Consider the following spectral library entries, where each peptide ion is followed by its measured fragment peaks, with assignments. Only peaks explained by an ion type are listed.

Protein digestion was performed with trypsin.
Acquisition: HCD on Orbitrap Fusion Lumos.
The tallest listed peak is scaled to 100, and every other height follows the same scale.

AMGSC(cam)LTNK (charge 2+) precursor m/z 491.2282
84.081	53	K-NH3 immonium
86.097	100	L/I immonium
87.056	7	N immonium
104.053	9	M immonium
129.103	85	y(1)-H2O+
130.087	25	y(1)-NH3+
133.044	4	C(cam) immonium
147.113	38	y(1)+
175.091	42	a(2)+
203.086	9	b(2)+
261.157	8	y(2)+
362.205	6	y(3)+
455.712	4	y(8)++
475.289	5	y(4)+
635.319	6	y(5)+
722.353	4	y(6)+
779.374	46	y(7)+
How sure: 99%

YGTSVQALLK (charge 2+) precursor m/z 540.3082
84.045	18	Q-NH3 immonium
84.081	12	K-NH3 immonium
86.097	100	L/I immonium
101.071	7	Q immonium
129.103	25	y(1)-H2O+
130.087	8	y(1)-NH3+
136.076	80	Y immonium
147.113	16	y(1)+
193.098	7	a(2)+
221.093	13	b(2)+
260.198	6	y(2)+
322.141	3	b(3)+
373.283	3	y(3)+
421.263	5	y(8)-H2O++
444.321	3	y(4)+
449.773	8	y(9)-H2O++
531.306	7	parent-H2O++
572.380	7	y(5)+
671.448	8	y(6)+
758.480	11	y(7)+
859.528	7	y(8)+
898.536	3	y(9)-H2O+
916.550	10	y(9)+
How sure: 99%

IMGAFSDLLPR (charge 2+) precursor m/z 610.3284
86.097	92	L/I immonium
104.053	10	M immonium
120.081	100	F immonium
175.119	16	y(1)+
217.137	76	a(2)+
245.132	16	b(2)+
260.107	7	internal-MGA
272.173	14	y(2)+
302.154	16	b(3)+
345.197	6	a(4)+
373.192	4	b(4)+
385.257	6	y(3)+
498.342	11	y(4)+
613.369	8	y(5)+
700.401	25	y(6)+
847.468	25	y(7)+
918.505	7	y(8)+
975.527	67	y(9)+
1106.571	9	y(10)+
How sure: 99%

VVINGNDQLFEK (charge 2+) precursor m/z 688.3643
101.071	8	Q immonium
102.055	9	E immonium
120.081	34	F immonium
129.103	49	y(1)-H2O+
130.087	13	y(1)-NH3+
147.113	26	y(1)+
171.150	100	a(2)+
199.145	62	b(2)+
258.146	13	y(2)-H2O+
276.157	9	y(2)+
312.229	6	b(3)+
327.204	5	internal-VIN
390.201	5	y(6)++
423.226	16	y(3)+
536.309	8	y(4)+
664.369	8	y(5)+
779.394	8	y(6)+
893.438	8	y(7)+
950.461	25	y(8)+
1047.478	10	y(9)-NH3+
1064.503	36	y(9)+
1160.566	5	y(10)-NH3+
1177.587	22	y(10)+
How sure: 99%

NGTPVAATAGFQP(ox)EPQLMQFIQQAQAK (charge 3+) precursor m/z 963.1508
120.081	6	F immonium
129.103	12	y(1)-H2O+
130.087	8	y(1)-NH3+
147.113	17	y(1)+
169.134	10	internal-PV-CO
172.072	11	b(2)+
197.129	6	internal-PV
198.124	6	internal-PQ-CO
199.108	12	internal-TP
218.151	29	y(2)+
226.119	54	internal-PQ
227.103	31	internal-EP
255.110	8	b(3)-H2O+
256.094	9	b(3)-NH3+
260.107	7	internal-MQ
268.167	13	internal-PVA
273.120	34	b(3)+
328.199	8	y(3)-H2O+
329.183	9	y(3)-NH3+
339.204	40	internal-PQL
346.210	25	y(3)+
355.163	6	internal-EPQ
417.248	31	y(4)+
440.253	8	internal-PVAAT
451.232	6	b(5)-H2O+
452.216	16	b(5)-NH3+
469.242	13	b(5)+
470.245	13	internal-PQLM
511.290	6	internal-PVAATA
522.273	7	b(6)-H2O+
540.280	12	b(6)+
545.307	28	y(5)+
593.307	13	b(7)-H2O+
594.295	10	b(7)-NH3+
598.305	15	internal-PQLMQ
611.318	15	b(7)+
656.340	10	y(6)-NH3+
673.366	48	y(6)+
694.355	12	b(8)-H2O+
712.367	15	b(8)+
745.374	6	internal-PQLMQF
757.398	15	y(13)-NH3++
765.391	23	b(9)-H2O+
765.912	100	y(13)++
783.402	11	b(9)+
786.450	41	y(7)+
822.414	9	b(10)-H2O+
840.423	11	b(10)+
933.518	50	y(8)+
1044.550	11	y(9)-NH3+
1061.577	44	y(9)+
1192.618	41	y(10)+
1305.702	19	y(11)+
1339.632	6	b(14)-H2O+
1340.641	7	b(14)-H2O+ isotope
1357.643	20	b(14)+
1530.815	31	y(13)+
How sure: 99%